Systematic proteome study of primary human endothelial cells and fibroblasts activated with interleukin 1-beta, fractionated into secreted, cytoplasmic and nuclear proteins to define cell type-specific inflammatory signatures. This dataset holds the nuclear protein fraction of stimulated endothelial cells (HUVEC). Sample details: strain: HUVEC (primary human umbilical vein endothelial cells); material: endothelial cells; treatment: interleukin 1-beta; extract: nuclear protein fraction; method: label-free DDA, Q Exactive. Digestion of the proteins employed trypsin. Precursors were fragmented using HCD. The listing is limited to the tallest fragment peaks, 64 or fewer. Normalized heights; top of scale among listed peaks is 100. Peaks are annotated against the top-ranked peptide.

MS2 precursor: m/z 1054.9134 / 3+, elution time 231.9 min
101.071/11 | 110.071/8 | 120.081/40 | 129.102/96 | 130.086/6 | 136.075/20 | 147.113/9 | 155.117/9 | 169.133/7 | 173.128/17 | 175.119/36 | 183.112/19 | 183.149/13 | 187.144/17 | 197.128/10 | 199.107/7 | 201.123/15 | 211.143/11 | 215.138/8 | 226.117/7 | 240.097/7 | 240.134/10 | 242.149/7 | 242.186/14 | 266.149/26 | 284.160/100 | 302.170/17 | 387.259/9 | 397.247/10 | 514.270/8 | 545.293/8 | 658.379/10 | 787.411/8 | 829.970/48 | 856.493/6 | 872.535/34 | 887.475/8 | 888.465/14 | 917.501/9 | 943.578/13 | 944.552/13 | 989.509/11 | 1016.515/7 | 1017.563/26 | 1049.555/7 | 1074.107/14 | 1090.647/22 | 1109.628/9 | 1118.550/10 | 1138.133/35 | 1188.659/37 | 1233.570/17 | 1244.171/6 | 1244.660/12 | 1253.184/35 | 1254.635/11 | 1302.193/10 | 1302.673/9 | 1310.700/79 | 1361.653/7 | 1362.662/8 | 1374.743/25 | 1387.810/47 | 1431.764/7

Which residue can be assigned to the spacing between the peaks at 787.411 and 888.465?
With a residue mass of 101.048, threonine (T) matches the gap of 101.054.

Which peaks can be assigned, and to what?
175.119 (y1 +R), 872.535 (y7), 943.578 (y8 +A), 1090.647 (y9 +F), 1387.810 (y12 +PTV), 829.970 (y14(2+) +RD), 887.475 (y15(2+) +D), 1017.563 (y17(2+) +FI), 1074.107 (y18(2+) +I), 1109.628 (y19(2+) +A), 1138.133 (y20(2+) +G), 1188.659 (y21(2+) +T), 1253.184 (y22(2+) +E), 1310.700 (y23(2+) +D), 1374.743 (y24(2+) +K), 201.123 (b2 +IS), 302.170 (b3 +T), 658.379 (b6 +LKD), 787.411 (b7 +E), 888.465 (b8 +T), 1016.515 (b10 +GA), 1244.171 (y22-H2O(2+)), 1244.660 (y22-NH3(2+)), 1302.193 (y23-NH3(2+)), 183.112 (b2-H2O), 284.160 (b3-H2O), 397.247 (b4-H2O), 173.128 (a2), 183.149 (internal PI-CO), 187.144 (internal TL-CO), 197.128 (internal TL-H2O), 199.107 (internal PT), 211.143 (internal PI), 215.138 (internal TL), 242.149 (internal GAI), 242.186 (internal LK), 120.081 (imm F)

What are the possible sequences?
#1 ISTLKDETGAIFIDRDPTVFAPILNFLR, 99%

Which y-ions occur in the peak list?
y1, y7, y8, y9, y12, y14, y15, y17, y18, y19, y20, y21, y22, y23 and y24.

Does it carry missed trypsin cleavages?
2: after K5 and R15.

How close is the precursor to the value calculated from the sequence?
The computed m/z is 1054.9114; the error is therefore +1.9 ppm.